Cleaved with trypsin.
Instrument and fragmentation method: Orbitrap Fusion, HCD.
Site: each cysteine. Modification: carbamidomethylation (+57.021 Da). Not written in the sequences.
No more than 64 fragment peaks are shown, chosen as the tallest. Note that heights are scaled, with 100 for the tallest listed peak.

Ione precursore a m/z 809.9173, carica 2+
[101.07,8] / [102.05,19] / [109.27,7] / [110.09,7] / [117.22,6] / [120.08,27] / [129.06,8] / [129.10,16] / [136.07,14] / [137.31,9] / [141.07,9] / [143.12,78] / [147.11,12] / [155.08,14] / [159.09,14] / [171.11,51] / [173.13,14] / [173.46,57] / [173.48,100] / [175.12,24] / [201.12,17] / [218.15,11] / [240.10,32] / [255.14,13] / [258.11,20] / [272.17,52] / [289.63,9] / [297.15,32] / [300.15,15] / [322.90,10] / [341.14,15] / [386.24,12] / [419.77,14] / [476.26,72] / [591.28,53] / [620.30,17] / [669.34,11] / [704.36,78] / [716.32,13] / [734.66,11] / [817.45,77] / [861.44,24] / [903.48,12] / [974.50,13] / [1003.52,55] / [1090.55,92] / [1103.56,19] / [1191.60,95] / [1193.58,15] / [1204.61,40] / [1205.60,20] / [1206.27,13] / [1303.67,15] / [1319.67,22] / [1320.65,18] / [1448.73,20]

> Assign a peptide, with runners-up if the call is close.
GIEQTSWLLDGFPR (confidence 99%)

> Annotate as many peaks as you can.
101.07: Imm-Q, 102.05: Imm-E, 120.08: Imm-F, 143.12: a2, 159.09: Imm-W, 171.11: b2, 175.12: y1, 240.10: internal-EQ-H2O, 255.14: y2-NH3, 258.11: internal-EQ, 272.17: y2, 300.15: b3, 476.26: y4, 591.28: y5, 704.36: y6, 817.45: y7, 1003.52: y8, 1090.55: y9, 1191.60: y10, 1319.67: y11, 1448.73: y12

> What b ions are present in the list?
b2 and b3.

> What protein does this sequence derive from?
GTP:AMP phosphotransferase AK3, mitochondrial (AK3, A0ABQ8MBJ5), residues 80 to 93.

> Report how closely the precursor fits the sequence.
The theoretical value, m/z 809.9148, yields a relative error of +3.1 ppm.

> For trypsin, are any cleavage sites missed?
Count: 0.